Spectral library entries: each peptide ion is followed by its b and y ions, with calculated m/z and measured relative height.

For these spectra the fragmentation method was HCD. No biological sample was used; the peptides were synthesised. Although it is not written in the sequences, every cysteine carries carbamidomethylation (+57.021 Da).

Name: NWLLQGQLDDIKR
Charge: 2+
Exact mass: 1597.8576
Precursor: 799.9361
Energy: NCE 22
|M/Z|int %|annotation|
|---|---|---|
|301.130|66.7|b2|
|414.214|100.0|b3|
|649.875|33.3|y11(2+)|
|944.516|66.7|y8|
|1072.575|66.7|y9|
|1185.659|66.7|y10|

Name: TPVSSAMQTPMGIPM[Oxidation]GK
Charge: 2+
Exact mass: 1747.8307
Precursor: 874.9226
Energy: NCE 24
|M/Z|int %|annotation|
|---|---|---|
|298.176|11.1|b3|
|448.222|100.0|y4|
|543.277|5.6|b6|
|674.318|11.1|b7|
|802.376|11.1|b8|
|846.421|33.3|y8|
|903.424|22.2|b9|
|947.469|22.2|y9|
|1075.527|11.1|y10|
|1206.568|11.1|y11|
|1277.605|5.6|y12|
|1301.623|38.9|b13|
|1451.669|5.6|y14|

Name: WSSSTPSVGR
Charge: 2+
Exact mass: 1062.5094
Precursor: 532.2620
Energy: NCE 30
|M/Z|int %|annotation|
|---|---|---|
|175.119|3.0|y1|
|232.140|9.0|y2|
|258.150|11.0|y5(2+)|
|274.119|25.0|b2|
|308.674|3.0|y6(2+)|
|331.209|3.0|y3|
|361.151|3.0|b3|
|418.241|6.0|y4|
|515.294|100.0|y5|
|616.341|17.0|y6|
|703.373|26.0|y7|
|790.405|79.0|y8|
|877.437|47.0|y9|

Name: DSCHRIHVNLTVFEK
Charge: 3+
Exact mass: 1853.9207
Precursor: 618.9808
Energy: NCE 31
|M/Z|int %|annotation|
|---|---|---|
|147.113|83.3|y1|
|276.155|33.3|y2|
|423.224|41.7|y3|
|453.704|100.0|b7(2+)|
|503.238|41.7|b8(2+)|
|522.292|16.7|y4|
|543.801|16.7|y9(2+)|
|560.259|66.7|b9(2+)|
|616.801|58.3|b10(2+)|
|623.340|25.0|y5|
|656.257|16.7|b5|
|667.325|75.0|b11(2+)|
|678.393|16.7|y11(2+)|
|716.859|66.7|b12(2+)|
|736.424|16.7|y6|
|746.923|25.0|y12(2+)|
|769.341|16.7|b6|
|790.394|33.3|b13(2+)|
|826.938|16.7|y13(2+)|
|850.467|58.3|y7|
|854.915|33.3|b14(2+)|
|906.400|25.0|b7|
|949.535|25.0|y8|

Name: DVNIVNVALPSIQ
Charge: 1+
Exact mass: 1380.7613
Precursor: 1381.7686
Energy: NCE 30
|M/Z|int %|annotation|
|---|---|---|
|147.076|9.0|y1|
|215.103|7.0|b2|
|260.160|18.0|y2|
|329.146|72.0|b3|
|347.193|3.0|y3|
|442.230|82.0|b4|
|444.245|100.0|y4|
|541.298|38.0|b5|
|557.329|31.0|y5|
|655.341|25.0|b6|
|754.409|66.0|b7|
|825.446|51.0|b8|
|938.531|20.0|b9|

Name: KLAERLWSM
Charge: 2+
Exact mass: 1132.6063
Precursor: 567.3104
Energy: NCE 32
|M/Z|int %|annotation|
|---|---|---|
|150.058|23.0|y1|
|237.090|10.0|y2|
|242.186|5.0|b2|
|423.170|2.0|y3|
|449.269|5.0|b7(2+)|
|492.785|7.0|b8(2+)|
|598.367|4.0|b5|
|692.355|7.0|y5|
|711.451|3.0|b6|
|821.397|12.0|y6|
|892.435|100.0|y7|
|897.531|6.0|b7|
|1005.519|70.0|y8|

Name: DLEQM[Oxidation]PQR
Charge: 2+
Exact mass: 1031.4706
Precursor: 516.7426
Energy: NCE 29
|M/Z|int %|annotation|
|---|---|---|
|175.119|17.0|y1|
|229.118|53.0|b2|
|274.136|3.0|y4(2+)|
|303.178|3.0|y2|
|338.166|8.0|y5(2+)|
|358.161|14.0|b3|
|400.230|100.0|y3|
|402.687|8.0|y6(2+)|
|459.229|4.0|y7(2+)|
|486.219|7.0|b4|
|547.266|37.0|y4|
|633.255|9.0|b5|
|675.324|53.0|y5|
|804.367|58.0|y6|

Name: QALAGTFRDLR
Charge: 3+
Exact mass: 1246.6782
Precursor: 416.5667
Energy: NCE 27
|M/Z|int %|annotation|
|---|---|---|
|175.119|6.0|y1|
|200.103|3.0|b2|
|288.203|100.0|y2|
|313.187|2.0|b3|
|353.703|2.0|y5(2+)|
|403.230|2.0|y3|
|404.227|4.0|y6(2+)|
|423.235|2.0|b8(2+)|
|432.738|62.0|y7(2+)|
|468.257|100.0|y8(2+)|
|524.799|55.0|y9(2+)|
|537.291|1.0|b10(2+)|
|560.317|15.0|y10(2+)|

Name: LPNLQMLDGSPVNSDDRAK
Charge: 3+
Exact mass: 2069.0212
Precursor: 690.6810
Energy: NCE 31
|M/Z|int %|annotation|
|---|---|---|
|147.113|13.0|y1|
|211.144|18.0|b2|
|325.187|25.0|b3|
|346.172|2.0|y6(2+)|
|374.251|11.0|y3|
|403.194|13.0|y7(2+)|
|438.271|9.0|b4|
|452.728|3.0|y8(2+)|
|489.278|17.0|y4|
|501.254|63.0|y9(2+)|
|544.770|7.0|y10(2+)|
|566.330|16.0|b5|
|573.281|14.0|y11(2+)|
|604.305|14.0|y5|
|630.794|9.0|y12(2+)|
|687.336|17.0|y13(2+)|
|691.337|100.0|y6|
|697.370|20.0|b6|
|752.857|17.0|y14(2+)|
|805.380|74.0|y7|
|810.454|7.0|b7|
|816.886|12.0|y15(2+)|
|873.428|16.0|y16(2+)|
|904.448|18.0|y8|
|925.481|8.0|b8|
|930.449|16.0|y17(2+)|
|978.976|8.0|y18(2+)|
|982.503|7.0|b9|
|1001.501|36.0|y9|
|1069.535|12.0|b10|
|1088.533|2.0|y10|
|1145.555|8.0|y11|
|1260.582|9.0|y12|

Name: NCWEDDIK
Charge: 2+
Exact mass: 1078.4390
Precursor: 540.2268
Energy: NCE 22
|M/Z|int %|annotation|
|---|---|---|
|147.113|10.0|y1|
|260.197|24.0|y2|
|275.081|61.0|b2|
|375.224|4.0|y3|
|461.160|9.0|b3|
|483.205|30.0|y7(2+)|
|490.251|11.0|y4|
|590.203|3.0|b4|
|619.293|33.0|y5|
|705.230|2.0|b5|
|805.373|100.0|y6|
|820.257|12.0|b6|
|933.341|2.0|b7|
|965.403|3.0|y7|

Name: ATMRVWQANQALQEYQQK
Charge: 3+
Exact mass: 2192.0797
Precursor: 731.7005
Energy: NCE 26
|M/Z|int %|annotation|
|---|---|---|
|147.113|13.0|y1|
|173.092|6.0|b2|
|275.171|17.0|y2|
|373.194|3.0|b6(2+)|
|403.230|13.0|y3|
|412.201|11.0|y6(2+)|
|437.224|19.0|b7(2+)|
|460.234|12.0|b4|
|468.743|13.0|y7(2+)|
|472.742|17.0|b8(2+)|
|504.261|2.0|y8(2+)|
|529.764|25.0|b9(2+)|
|559.302|16.0|b5|
|566.293|38.0|y4|
|568.291|5.0|y9(2+)|
|593.793|82.0|b10(2+)|
|625.312|10.0|y10(2+)|
|629.311|77.0|b11(2+)|
|685.854|6.0|b12(2+)|
|695.336|55.0|y5|
|724.860|3.0|y12(2+)|
|745.381|40.0|b6|
|749.883|3.0|b13(2+)|
|814.404|7.0|b14(2+)|
|817.900|2.0|y13(2+)|
|823.394|92.0|y6|
|873.440|52.0|b7|
|936.479|100.0|y7|
|944.477|46.0|b8|
|945.484|19.0|y15(2+)|
|959.965|2.0|b16(2+)|
|1007.516|61.0|y8|
|1011.005|5.0|y16(2+)|
|1058.520|29.0|b9|
|1135.574|14.0|y9|
|1186.579|13.0|b10|
|1249.617|11.0|y10|
|1257.616|22.0|b11|
|1320.654|9.0|y11|
|1370.700|10.0|b12|
|1498.758|2.0|b13|

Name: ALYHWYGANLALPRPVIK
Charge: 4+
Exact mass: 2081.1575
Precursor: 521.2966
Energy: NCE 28
|M/Z|int %|annotation|
|---|---|---|
|147.113|33.0|y1|
|185.128|37.0|b2|
|243.129|8.0|b4(2+)|
|260.197|12.0|y2|
|355.240|26.0|y6(2+)|
|411.782|15.0|y7(2+)|
|447.300|44.0|y8(2+)|
|456.318|3.0|y4|
|485.251|10.0|b4|
|503.842|28.0|y9(2+)|
|538.751|11.0|b9(2+)|
|560.864|22.0|y10(2+)|
|578.998|43.0|y15(3+)|
|595.293|3.0|b10(2+)|
|596.382|11.0|y11(2+)|
|624.893|43.0|y12(2+)|
|633.353|100.0|y16(3+)|
|671.047|26.0|y17(3+)|
|687.354|9.0|b12(2+)|
|706.425|26.0|y13(2+)|
|709.472|96.0|y6|
|799.464|65.0|y14(2+)|
|822.556|26.0|y7|
|891.415|23.0|b7|
|893.593|37.0|y8|
|962.452|12.0|b8|
|1076.495|18.0|b9|